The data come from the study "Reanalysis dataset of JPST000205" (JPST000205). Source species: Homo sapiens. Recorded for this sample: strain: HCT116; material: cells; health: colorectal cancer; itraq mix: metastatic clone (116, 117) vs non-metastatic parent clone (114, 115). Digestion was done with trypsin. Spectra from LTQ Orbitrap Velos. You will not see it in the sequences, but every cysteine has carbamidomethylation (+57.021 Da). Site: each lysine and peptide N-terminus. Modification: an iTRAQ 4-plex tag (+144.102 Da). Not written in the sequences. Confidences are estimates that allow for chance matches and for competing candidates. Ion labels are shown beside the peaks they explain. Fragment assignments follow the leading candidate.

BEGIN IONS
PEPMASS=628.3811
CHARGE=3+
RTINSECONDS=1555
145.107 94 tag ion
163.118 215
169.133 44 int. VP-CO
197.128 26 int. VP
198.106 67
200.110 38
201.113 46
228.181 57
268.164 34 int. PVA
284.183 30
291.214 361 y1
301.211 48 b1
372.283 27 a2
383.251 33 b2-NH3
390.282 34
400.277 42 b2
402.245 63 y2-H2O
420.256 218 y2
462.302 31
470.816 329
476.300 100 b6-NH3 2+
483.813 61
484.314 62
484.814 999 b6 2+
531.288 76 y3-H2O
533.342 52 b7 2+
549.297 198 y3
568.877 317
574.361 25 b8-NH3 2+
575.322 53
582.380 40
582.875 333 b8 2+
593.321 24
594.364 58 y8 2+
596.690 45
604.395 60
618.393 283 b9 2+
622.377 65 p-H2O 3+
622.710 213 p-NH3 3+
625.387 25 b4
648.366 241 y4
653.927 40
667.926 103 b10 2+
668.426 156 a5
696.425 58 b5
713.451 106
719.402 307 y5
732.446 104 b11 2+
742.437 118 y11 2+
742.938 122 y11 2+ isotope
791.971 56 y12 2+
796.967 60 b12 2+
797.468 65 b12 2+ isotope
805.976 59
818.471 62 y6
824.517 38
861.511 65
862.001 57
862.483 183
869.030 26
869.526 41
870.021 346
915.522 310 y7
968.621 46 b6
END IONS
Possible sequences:
1. RVPQAKPVAVEEK: very strong
Modifications: only the fixed ones; Calculated mass: 1882.1366 Da; Intensity explained: 68%; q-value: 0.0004; From protein: Coiled-coil domain-containing protein 12 (CCDC12, Q8WUD4); Location: 73-85; Order taken from the database: P3-Q4